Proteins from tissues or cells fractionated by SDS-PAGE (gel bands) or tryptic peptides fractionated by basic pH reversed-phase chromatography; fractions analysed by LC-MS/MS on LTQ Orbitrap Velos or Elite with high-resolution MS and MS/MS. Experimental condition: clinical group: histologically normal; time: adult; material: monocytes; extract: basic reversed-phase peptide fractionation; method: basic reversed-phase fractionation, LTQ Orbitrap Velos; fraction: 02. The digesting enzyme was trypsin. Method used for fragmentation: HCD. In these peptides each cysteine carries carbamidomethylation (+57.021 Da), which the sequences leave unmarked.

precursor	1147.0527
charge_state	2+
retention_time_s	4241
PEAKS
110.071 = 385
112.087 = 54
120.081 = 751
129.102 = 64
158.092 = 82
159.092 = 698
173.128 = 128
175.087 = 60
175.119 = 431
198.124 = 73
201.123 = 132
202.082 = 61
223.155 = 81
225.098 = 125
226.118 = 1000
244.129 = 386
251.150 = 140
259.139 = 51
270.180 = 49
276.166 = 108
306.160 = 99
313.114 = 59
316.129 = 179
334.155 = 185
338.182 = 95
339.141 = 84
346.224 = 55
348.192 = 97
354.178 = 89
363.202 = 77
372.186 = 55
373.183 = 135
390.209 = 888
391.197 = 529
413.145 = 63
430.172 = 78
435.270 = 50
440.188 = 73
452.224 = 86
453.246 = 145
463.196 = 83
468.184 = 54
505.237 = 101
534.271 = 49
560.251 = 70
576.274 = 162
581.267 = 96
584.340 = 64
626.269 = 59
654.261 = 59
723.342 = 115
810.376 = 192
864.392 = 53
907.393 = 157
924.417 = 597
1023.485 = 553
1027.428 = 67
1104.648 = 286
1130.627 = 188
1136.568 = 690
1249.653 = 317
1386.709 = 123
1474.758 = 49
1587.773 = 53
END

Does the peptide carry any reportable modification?
Yes, it has carbamylation on the N-terminus.

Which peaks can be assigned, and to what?
175.119 [y1] | 276.166 [y2] | 390.209 [y3] | 505.237 [y4] | 576.274 [y5] | 723.342 [y6] | 810.376 [y7] | 924.417 [y8] | 1023.485 [y9] | 1136.568 [y10] | 1249.653 [y11] | 1386.709 [y12] | 1587.773 [y14] | 244.129 [b2] | 391.197 [b3] | 907.393 [b7] | 158.092 [y1-NH3] | 259.139 [y2-NH3] | 226.118 [b2-H2O] | 373.183 [b3-H2O] | 1027.428 [b8-NH3] | 363.202 [a3] | 202.082 [NS internal] | 223.155 [HL-CO internal] | 225.098 [SH internal] | 251.150 [HL internal] | 306.160 [FW-CO internal] | 316.129 [WE internal] | 334.155 [FW internal] | 338.182 [SHL internal] | 339.141 [NSH internal] | 430.172 [WEN internal] | 452.224 [NSHL internal] | 463.196 [FWE internal] | 468.184 [ENSH internal] | 110.071 [immonium H] | 112.087 [immonium R-NH3] | 120.081 [immonium F] | 159.092 [immonium W]

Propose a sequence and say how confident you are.
(+43.01)-SLFWENSHLLVNSFADNTR, probability 99%

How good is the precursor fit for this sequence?
Expected m/z 1147.0534; deviation -0.7 ppm.

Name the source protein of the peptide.
ADP-ribosyl cyclase/cyclic ADP-ribose hydrolase 2 (BST1, Q10588), residues 106 to 124.

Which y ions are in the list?
y1, y2, y3, y4, y5, y6, y7, y8, y9, y10, y11, y12 and y14.

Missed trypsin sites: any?
It has none.